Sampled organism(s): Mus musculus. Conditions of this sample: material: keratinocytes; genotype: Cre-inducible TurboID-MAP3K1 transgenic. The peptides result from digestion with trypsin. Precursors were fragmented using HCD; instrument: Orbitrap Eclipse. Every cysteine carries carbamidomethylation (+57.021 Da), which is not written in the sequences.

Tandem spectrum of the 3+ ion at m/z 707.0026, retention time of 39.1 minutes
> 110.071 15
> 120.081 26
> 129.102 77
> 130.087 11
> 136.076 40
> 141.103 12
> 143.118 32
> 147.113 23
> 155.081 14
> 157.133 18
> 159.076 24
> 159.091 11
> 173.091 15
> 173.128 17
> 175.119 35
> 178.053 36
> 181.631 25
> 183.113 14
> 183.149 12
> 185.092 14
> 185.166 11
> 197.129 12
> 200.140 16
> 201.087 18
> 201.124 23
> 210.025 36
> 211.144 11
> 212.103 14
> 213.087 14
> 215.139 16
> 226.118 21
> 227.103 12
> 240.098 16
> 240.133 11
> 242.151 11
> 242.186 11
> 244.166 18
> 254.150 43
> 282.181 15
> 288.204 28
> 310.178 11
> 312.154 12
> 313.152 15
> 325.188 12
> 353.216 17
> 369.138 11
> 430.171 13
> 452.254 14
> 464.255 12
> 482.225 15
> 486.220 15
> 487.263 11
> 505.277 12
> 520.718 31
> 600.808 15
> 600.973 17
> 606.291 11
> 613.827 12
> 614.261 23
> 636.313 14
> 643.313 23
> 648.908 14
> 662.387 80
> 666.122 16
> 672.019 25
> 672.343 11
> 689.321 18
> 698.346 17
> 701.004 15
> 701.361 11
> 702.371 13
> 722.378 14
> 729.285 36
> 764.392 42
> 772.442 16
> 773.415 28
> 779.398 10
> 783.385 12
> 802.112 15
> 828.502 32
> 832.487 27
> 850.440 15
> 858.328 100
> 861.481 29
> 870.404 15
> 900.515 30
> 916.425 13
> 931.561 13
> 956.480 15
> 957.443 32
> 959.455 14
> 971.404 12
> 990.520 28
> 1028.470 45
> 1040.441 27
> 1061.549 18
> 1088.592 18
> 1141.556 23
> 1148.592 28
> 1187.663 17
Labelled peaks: 147.113 = y1 +K, 310.178 = y2 +Y, 452.254 = y4 +AA, 662.387 = y6 +PI, 861.481 = y8 +AQ, 990.520 = y9 +E, 1061.549 = y10 +A, 1148.592 = y11 +S, 614.261 = b5, 729.285 = b6 +D, 858.328 = b7 +E, 971.404 = b8 +L, 129.102 = y1-18, 130.087 = y1-17, 773.415 = y7-17, 1040.441 = b9-18, 520.718 = b9-18^2, 701.004 = parent-18^3, 282.181 = PIA internal, 353.216 = PIAA internal, 110.071 = imm(H), 136.076 = imm(Y)
Possible peptides: {"HYSPEDELSAEAQPIAAYK": "very strong, 99%"}
Modified residues: none
Chemical formula: C94H139N23O33
Share of listed intensity explained: 33%
Cleavages seen: 11 of 18
Neutral mass: 2117.986 Da